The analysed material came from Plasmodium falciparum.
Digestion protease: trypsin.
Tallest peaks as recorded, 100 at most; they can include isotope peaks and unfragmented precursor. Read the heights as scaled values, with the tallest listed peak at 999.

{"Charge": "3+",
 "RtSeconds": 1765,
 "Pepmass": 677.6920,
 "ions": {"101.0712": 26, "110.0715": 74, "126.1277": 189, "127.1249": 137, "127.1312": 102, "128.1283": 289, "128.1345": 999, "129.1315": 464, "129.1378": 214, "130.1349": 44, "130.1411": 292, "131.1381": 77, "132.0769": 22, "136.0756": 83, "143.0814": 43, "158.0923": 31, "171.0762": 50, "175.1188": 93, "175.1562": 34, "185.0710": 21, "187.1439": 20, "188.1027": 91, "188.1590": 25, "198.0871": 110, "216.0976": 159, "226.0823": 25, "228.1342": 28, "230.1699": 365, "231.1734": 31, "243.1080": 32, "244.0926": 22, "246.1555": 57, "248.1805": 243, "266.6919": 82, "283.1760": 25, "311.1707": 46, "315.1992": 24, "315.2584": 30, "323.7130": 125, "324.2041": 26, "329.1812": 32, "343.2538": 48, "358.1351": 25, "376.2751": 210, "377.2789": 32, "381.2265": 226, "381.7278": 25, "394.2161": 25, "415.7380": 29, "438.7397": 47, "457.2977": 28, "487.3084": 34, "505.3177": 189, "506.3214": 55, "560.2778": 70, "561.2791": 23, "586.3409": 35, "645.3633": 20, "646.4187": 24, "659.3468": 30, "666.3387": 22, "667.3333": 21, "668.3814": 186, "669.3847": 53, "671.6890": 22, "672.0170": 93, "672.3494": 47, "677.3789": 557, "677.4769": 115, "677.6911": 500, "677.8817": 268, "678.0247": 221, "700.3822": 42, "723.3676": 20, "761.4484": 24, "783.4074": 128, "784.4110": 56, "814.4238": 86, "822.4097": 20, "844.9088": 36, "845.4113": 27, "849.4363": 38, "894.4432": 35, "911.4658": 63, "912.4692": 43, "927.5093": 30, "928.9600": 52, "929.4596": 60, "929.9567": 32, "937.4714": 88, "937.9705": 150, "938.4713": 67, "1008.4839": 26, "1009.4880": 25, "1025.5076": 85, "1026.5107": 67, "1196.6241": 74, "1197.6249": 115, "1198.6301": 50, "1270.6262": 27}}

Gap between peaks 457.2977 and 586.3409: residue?
Subtraction gives 129.0432, which matches the residue mass of glutamate (E) (129.0426).

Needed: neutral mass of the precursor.
The value is 2030.054 Da, the product of (m/z − 1.00728) and 3.

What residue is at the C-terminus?
R, arginine.

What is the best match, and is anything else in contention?
[TMT6plex]-INENNINNN[Deamidated]DNK[TMT6plex]R
Certainty: 95%

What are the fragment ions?
175.12 y1 +R; 266.69 y2(2+) +K[TMT6plex]; 646.42 y3 +N; 323.71 y3(2+); 761.45 y4 +D; 381.23 y4(2+); 438.74 y5(2+) +N[Deamidated]; 723.37 y10(2+); 844.91 y12(2+) +NE; 343.25 b1 +[TMT6plex]-I; 457.30 b2 +N; 586.34 b3 +E; 700.38 b4 +N; 814.42 b5 +N; 927.51 b6 +I; 1270.63 b9 +NNN[Deamidated]; 158.09 y1-17; 315.20 y3-17(2+); 315.26 a1; 671.69 precursor-18(3+); 672.02 precursor-17(3+); 677.69 precursor(3+); 358.14 internal NEN; 230.17 tag ion; 126.13 reporter ion; 127.12 reporter ion; 127.13 reporter ion; 128.13 reporter ion; 128.13 reporter ion; 129.13 reporter ion; 129.14 reporter ion; 130.13 reporter ion; 130.14 reporter ion; 131.14 reporter ion; 231.17 tag ion+i; 381.73 y4(2+)+i; 672.35 precursor-17(3+)+i; 678.02 precursor(3+)+i; 845.41 y12(2+)+i

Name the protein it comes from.
Protein DOP1 homolog PFC0245c (PFC0245c, O97239), residues 306 to 318.

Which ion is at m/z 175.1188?
What appears at m/z 175.1188 is y1, namely the last residue (R), charge 1+.

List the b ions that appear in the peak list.
b1, b2, b3, b4, b5, b6 and b9.